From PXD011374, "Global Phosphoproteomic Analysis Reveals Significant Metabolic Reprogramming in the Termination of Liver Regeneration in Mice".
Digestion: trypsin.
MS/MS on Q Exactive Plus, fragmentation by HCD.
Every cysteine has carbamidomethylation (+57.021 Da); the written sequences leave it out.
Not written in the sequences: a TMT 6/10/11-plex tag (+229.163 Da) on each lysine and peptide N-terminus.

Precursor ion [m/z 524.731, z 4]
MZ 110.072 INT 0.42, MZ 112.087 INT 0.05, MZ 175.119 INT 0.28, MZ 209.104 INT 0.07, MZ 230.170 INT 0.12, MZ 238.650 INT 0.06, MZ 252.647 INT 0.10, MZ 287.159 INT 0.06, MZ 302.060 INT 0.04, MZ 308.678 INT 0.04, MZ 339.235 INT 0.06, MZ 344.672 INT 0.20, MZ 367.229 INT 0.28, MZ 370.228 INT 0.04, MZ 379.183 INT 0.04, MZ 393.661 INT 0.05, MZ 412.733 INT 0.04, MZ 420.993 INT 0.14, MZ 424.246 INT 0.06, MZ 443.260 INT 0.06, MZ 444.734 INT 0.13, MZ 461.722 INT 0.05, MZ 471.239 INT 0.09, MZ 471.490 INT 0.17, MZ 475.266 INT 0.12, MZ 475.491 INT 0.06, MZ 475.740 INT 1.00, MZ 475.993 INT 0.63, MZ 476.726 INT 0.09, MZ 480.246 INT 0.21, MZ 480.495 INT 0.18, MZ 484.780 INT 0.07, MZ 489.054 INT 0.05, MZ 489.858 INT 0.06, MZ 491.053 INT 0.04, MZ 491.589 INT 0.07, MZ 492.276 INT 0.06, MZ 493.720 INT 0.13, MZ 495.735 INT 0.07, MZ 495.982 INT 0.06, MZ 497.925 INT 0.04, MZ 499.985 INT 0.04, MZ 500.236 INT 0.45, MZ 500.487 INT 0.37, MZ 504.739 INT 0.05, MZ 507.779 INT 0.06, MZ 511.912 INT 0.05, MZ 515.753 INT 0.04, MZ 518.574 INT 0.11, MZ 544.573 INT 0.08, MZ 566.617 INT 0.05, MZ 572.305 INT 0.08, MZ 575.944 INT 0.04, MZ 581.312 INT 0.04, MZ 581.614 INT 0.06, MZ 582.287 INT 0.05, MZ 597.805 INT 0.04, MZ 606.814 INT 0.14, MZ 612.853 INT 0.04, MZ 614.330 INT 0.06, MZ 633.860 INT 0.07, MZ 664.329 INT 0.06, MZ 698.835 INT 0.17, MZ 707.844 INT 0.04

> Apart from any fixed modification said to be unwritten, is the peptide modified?
Yes. On the peptide: phosphorylation on S3 and phosphorylation on S5.

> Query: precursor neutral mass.
The neutral mass is 2094.895 Da, from (m/z − 1.00728) × 4.

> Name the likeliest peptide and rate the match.
#1 HHS(+79.97)DS(+79.97)EEEKSHR, 0.98

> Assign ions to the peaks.
500.236 [p-H3PO4⁴⁺]; 110.072 [imm H]; 500.487 [p-H3PO4⁴⁺ iso1]; 367.229 [b(1)]; 175.119 [y(1)]; 344.672 [b(4)-H3PO4²⁺]; 606.814 [y(8)-H3PO4²⁺]; 230.170 [intact tag]; 252.647 [b(2)²⁺]; 572.305 [y(7)²⁺]; 287.159 [b(3)-H3PO4²⁺]; 443.260 [y(5)²⁺]; 664.329 [y(9)-H3PO4²⁺]; 339.235 [a(1)]; 507.779 [y(6)²⁺]; 393.661 [b(4)²⁺]; 112.087 [imm R-NH3]; 370.228 [y(4)-NH3²⁺]